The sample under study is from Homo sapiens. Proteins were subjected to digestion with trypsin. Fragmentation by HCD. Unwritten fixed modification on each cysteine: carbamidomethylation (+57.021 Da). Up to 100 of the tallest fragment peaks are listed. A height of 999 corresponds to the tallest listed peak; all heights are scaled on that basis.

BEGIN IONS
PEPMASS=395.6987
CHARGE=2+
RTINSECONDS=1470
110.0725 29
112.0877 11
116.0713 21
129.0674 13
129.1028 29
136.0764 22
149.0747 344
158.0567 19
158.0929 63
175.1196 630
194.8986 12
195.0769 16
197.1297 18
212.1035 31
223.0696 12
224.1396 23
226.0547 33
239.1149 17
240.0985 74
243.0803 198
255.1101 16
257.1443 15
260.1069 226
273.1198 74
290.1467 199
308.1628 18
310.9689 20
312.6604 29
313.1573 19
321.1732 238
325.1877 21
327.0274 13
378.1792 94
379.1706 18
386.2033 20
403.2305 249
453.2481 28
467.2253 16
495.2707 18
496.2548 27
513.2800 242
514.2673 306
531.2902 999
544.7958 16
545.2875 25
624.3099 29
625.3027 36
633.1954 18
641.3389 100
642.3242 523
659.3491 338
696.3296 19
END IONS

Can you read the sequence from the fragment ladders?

A neutral mass of 789.383 Da follows from the precursor at m/z 395.6987 with charge 2+.

y ions: C-terminus first, starting mass water plus a proton (19.018):
y1 175.1196: +156.1018 = R
y2 290.1467: +115.0271 = D
y3 403.2305: +113.0838 = L/I
y4 531.2902: +128.0597 = Q
y5 659.3491: +128.0589 = Q
Beyond the last y ion, up to the whole peptide (MH+): 131.04 = M

The matching sequence is MQQLDR, which has a calculated mass of 789.380 Da. The steps do not tell L from I, so the letters chosen there are not shown by the ladders.

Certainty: 0.99
Fragment annotation: {"imm(R-17)": 112.09, "y1-17": 158.09, "y1": 175.12, "b2-17": 243.08, "y4-18^2": 257.14, "b2": 260.11, "y2-17": 273.12, "y2": 290.15, "y5-18^2": 321.17, "y3-17": 386.20, "y3": 403.23, "y4-18": 513.28, "y4-17": 514.27, "y4": 531.29, "y5-18": 641.34, "y5-17": 642.32, "y5": 659.35}